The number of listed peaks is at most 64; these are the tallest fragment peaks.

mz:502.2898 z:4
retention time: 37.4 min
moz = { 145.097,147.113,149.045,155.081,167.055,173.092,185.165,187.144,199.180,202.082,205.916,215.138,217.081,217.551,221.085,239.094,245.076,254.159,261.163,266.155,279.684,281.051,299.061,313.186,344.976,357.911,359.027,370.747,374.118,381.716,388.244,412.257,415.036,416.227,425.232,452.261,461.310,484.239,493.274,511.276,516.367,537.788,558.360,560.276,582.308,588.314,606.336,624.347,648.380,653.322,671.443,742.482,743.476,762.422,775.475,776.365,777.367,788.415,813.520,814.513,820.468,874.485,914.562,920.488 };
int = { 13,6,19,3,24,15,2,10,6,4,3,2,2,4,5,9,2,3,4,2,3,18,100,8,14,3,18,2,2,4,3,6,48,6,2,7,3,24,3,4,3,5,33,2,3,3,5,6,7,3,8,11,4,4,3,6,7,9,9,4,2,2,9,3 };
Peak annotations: a2 145.097, y1 147.113, b2-H2O 155.081, b2 173.092, y5++ 279.684, int(PSK) 313.186, int(PSKV) 412.257, int(TPRP) 452.261, y4 461.310, b10++ 511.276, b11-H2O++ 537.788, y5 558.360, b12-H2O++ 588.314, b6-H2O 606.336, b6 624.347, int(PRPTPV) 648.380, y6 671.443, y7 742.482, y8 813.520, b8 820.468, y9 914.562
First choice: ATPRPTPVNSATAALPSKVK
Reliability: 0.99
Other candidates: none in contention
Error: -1.0 ppm
Matched intensity: 29%
Bond coverage: 11 of 19
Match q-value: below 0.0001
From protein: Treacle protein (Tcof1, O08784)
Residues: 103-122
Organism: Mus musculus
Observed mass: 2005.130 Da
Order not shown by the fragments: A1-T2, P3-T6, P7-V8, N9-S10, S17-V19

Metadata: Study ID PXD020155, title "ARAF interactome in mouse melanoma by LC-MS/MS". The origin of the sample is Mus musculus. Sample conditions: strain: NRAS-mutated mouse melanoma cells; material: cultured melanoma cells; medium: HAM F-12 with 10% fetal bovine serum; extract: anti-ARAF immunoprecipitation, on-bead tryptic digest. Digestion enzyme: trypsin. Instrument: Q Exactive HF-X (fragmentation by HCD).